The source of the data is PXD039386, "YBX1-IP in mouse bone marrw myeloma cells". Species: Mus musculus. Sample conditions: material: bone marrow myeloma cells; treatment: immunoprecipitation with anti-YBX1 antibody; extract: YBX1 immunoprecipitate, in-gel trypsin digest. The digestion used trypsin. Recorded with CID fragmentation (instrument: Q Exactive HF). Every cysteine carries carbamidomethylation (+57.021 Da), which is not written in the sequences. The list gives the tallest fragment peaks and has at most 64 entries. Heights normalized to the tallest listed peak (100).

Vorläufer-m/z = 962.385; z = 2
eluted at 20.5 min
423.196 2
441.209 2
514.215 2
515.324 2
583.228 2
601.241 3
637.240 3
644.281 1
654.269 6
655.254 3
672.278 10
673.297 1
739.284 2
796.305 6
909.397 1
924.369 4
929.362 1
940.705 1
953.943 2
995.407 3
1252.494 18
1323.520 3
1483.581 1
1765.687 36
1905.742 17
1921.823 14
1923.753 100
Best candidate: GTPNACAPCAGAGACSGGCK
P(correct): 90%
Mods: only the fixed ones | Elemental formula: C72H118N26O28S4 | Explained intensity: 82% | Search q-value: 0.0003 | Protein's organism: Mus musculus | Neutral mass: 1922.755 Da | Peptide ends: one end was not made by the enzyme | Order taken from the database: G1-T2, P3-A5, P8-C9, G11-A12, A14-K20
Interpreted peaks:
b5-18 423.196
b5 441.209
b6-18 583.228
b6 601.241
a7 644.281
b7-18 654.269
b7-17 655.254
b7 672.278
y7 739.284
y8 796.305
y10 924.369
b9 929.362
y11 995.407
y13 1252.494
y14 1323.520
y18 1765.687
prec 1923.753